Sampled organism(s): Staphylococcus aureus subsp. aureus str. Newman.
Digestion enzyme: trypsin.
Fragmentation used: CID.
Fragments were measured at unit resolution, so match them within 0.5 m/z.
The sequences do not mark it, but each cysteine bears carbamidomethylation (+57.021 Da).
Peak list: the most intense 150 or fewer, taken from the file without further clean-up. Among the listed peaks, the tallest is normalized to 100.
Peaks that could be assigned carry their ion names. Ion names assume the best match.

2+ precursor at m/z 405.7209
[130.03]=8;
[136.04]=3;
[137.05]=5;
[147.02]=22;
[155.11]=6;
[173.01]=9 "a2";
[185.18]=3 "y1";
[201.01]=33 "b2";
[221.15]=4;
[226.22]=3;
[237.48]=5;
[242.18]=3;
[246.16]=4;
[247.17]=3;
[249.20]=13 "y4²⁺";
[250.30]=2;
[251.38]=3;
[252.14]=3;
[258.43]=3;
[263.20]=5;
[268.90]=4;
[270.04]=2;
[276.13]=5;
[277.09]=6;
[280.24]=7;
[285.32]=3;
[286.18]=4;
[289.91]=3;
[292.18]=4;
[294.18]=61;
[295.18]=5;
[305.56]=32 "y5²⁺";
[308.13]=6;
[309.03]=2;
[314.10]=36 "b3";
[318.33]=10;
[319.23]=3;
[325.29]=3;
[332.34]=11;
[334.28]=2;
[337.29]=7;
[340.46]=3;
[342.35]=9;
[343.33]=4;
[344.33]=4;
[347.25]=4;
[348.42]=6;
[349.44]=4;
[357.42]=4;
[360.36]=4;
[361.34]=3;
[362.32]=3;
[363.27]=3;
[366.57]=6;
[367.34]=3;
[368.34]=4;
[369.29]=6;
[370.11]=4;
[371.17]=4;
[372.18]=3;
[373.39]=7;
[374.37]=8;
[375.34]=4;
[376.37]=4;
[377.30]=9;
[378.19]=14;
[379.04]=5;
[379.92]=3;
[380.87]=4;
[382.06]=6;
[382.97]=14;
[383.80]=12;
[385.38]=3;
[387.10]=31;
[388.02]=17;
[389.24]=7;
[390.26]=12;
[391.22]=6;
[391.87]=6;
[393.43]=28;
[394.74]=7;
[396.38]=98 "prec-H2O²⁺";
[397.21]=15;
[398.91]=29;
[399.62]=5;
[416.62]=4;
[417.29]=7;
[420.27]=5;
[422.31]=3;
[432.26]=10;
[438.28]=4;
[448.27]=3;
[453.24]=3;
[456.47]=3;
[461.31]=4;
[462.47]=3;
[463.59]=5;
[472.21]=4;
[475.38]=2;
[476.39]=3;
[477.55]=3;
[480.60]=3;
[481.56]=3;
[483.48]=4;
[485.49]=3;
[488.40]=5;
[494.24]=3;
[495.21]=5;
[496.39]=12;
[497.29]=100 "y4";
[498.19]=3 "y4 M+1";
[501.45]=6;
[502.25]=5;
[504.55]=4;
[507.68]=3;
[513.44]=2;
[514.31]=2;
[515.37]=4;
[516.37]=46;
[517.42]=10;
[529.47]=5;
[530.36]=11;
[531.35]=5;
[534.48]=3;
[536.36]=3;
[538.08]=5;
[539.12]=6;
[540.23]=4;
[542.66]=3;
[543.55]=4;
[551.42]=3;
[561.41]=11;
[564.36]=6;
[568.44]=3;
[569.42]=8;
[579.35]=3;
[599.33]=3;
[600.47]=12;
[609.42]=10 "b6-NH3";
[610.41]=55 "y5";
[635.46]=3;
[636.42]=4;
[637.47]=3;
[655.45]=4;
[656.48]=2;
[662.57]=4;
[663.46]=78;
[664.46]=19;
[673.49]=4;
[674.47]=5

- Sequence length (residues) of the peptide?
  Number of residues: 7.

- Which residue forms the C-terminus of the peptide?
  It is arginine (R).

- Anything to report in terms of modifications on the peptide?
  Yes, as follows: a heavy SILAC label on R7.

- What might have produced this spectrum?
  #1 AELPQSR[Label:13C(6)15N(4)] (90%)

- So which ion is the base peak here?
  That's y4 at m/z 497.29, in other words the last 4 residues (PQSR), charge 1+.

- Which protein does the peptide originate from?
  DNA gyrase subunit A (gyrA, P20831), residues 2 to 8; number of other genes with the same peptide: 5.